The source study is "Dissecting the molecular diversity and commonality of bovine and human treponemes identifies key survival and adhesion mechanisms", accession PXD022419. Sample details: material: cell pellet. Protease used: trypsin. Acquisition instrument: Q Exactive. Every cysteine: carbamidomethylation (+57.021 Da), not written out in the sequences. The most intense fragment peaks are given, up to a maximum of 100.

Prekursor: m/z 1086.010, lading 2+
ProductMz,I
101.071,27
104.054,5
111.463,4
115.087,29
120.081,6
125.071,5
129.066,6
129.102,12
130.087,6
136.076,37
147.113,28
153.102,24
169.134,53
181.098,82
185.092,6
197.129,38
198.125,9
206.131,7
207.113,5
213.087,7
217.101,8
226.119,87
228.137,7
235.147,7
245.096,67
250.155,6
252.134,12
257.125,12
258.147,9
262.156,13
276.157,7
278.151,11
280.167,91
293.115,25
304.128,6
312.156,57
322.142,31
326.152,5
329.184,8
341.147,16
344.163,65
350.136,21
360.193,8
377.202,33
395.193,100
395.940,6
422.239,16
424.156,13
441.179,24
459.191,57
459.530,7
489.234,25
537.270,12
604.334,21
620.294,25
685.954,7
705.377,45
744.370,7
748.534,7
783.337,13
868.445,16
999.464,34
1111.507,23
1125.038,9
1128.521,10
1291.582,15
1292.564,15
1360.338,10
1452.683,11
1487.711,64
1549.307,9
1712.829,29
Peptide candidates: {"M[Oxidation]PVDPQPVYEMYTNLTEK": "99%"}
PTMs: oxidation on M1 | Chemical formula: C96H147N21O32S2 | Protein: Outer membrane protein beta-barrel domain-containing protein (FUT82_05695, A0AAE6M798) | Stretches of unproven order: M1-P2, P5-Q6, P7-V8, N14-L15
Peaks accounted for:
ion	m/z
y1	147.11
y2	276.16
y3	377.20
y5	604.33
y6	705.38
y7	868.45
y8	999.46
y9	1128.52
y10	1291.58
y12	1487.71
y12(2+)	744.37
y14	1712.83
b2	245.10
b3	344.16
b4	459.19
y1-H2O	129.10
y1-NH3	130.09
y2-H2O	258.15
y9-NH3	1111.51
b2-CH4SO	181.10
b3-CH4SO	280.17
b3-H2O	326.15
b4-CH4SO	395.19
b4-H2O	441.18
a2	217.10
int. PVD	312.16
int. TNL	329.18
int. DPQ	341.15
int. PVY	360.19
int. PQPV	422.24
int. YEM	424.16
int. PVYE	489.23
int. PVDPQ	537.27
int. PVYEMY	783.34
imm. Q	101.07
imm. M	104.05
imm. Y	136.08